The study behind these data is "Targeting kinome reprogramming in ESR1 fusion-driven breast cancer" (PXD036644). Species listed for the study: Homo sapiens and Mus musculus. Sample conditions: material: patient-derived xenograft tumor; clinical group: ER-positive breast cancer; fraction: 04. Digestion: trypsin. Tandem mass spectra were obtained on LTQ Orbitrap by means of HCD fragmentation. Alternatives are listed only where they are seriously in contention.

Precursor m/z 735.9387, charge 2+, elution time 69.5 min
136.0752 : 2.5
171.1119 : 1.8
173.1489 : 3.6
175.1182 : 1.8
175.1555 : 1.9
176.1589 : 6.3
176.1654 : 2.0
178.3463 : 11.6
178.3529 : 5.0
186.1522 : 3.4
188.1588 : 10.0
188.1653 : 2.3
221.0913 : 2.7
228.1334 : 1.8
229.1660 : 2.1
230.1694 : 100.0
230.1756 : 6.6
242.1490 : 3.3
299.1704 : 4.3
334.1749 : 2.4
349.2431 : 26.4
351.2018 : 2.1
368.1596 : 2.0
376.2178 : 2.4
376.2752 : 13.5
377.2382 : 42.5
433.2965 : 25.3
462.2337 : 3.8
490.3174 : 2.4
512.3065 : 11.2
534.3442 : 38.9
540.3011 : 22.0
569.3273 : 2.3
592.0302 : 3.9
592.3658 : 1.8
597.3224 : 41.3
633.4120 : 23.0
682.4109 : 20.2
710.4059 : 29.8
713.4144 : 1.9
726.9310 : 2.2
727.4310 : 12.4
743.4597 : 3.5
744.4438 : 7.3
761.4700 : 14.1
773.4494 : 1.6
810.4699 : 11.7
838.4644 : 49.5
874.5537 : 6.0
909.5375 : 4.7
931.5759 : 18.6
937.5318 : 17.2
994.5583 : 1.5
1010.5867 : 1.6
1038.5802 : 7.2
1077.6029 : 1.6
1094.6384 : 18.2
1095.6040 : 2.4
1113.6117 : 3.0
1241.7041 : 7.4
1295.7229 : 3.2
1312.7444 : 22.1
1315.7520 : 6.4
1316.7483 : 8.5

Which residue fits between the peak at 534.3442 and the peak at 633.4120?
Peak-to-peak difference 99.0678; matches valine (V), residue mass 99.0684.

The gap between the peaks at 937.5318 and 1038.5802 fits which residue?
The difference is 101.0484, which corresponds to threonine (T), residue mass 101.0477.

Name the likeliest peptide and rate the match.
1. (tmt)-FYGLQVTGK(tmt) 0.99

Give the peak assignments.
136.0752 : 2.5 Imm-Y
171.1119 : 1.8 int. GL
173.1489 : 3.6 n/a
175.1182 : 1.8 n/a
175.1555 : 1.9 n/a
176.1589 : 6.3 n/a
176.1654 : 2.0 n/a
178.3463 : 11.6 n/a
178.3529 : 5.0 n/a
186.1522 : 3.4 n/a
188.1588 : 10.0 n/a
188.1653 : 2.3 n/a
221.0913 : 2.7 int. YG
228.1334 : 1.8 int. QV
229.1660 : 2.1 n/a
230.1694 : 100.0 cleaved tag
230.1756 : 6.6 n/a
242.1490 : 3.3 int. LQ
299.1704 : 4.3 int. GLQ
334.1749 : 2.4 int. YGL
349.2431 : 26.4 a1
351.2018 : 2.1 n/a
368.1596 : 2.0 n/a
376.2178 : 2.4 n/a
376.2752 : 13.5 y1
377.2382 : 42.5 b1
433.2965 : 25.3 y2
462.2337 : 3.8 int. YGLQ
490.3174 : 2.4 n/a
512.3065 : 11.2 a2
534.3442 : 38.9 y3
540.3011 : 22.0 b2
569.3273 : 2.3 a3
592.0302 : 3.9 n/a
592.3658 : 1.8 n/a
597.3224 : 41.3 b3
633.4120 : 23.0 y4
682.4109 : 20.2 a4
710.4059 : 29.8 b4
713.4144 : 1.9 n/a
726.9310 : 2.2 p-H2O++
727.4310 : 12.4 p-NH3++
743.4597 : 3.5 y5-H2O
744.4438 : 7.3 y5-NH3
761.4700 : 14.1 y5
773.4494 : 1.6 n/a
810.4699 : 11.7 a5
838.4644 : 49.5 b5
874.5537 : 6.0 y6
909.5375 : 4.7 a6
931.5759 : 18.6 y7
937.5318 : 17.2 b6
994.5583 : 1.5 n/a
1010.5867 : 1.6 a7
1038.5802 : 7.2 b7
1077.6029 : 1.6 n/a
1094.6384 : 18.2 y8
1095.6040 : 2.4 b8
1113.6117 : 3.0 n/a
1241.7041 : 7.4 n/a
1295.7229 : 3.2 n/a
1312.7444 : 22.1 n/a
1315.7520 : 6.4 n/a
1316.7483 : 8.5 n/a

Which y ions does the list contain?
y1, y2, y3, y4, y5, y6, y7 and y8.

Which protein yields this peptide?
Matrix metalloproteinase-14 (MMP14, P50281, Homo sapiens), residues 71 to 79; the same sequence is also encoded elsewhere (other genes: 1).

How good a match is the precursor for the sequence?
The calculated value is m/z 735.9397, and the resulting error is -1.3 ppm.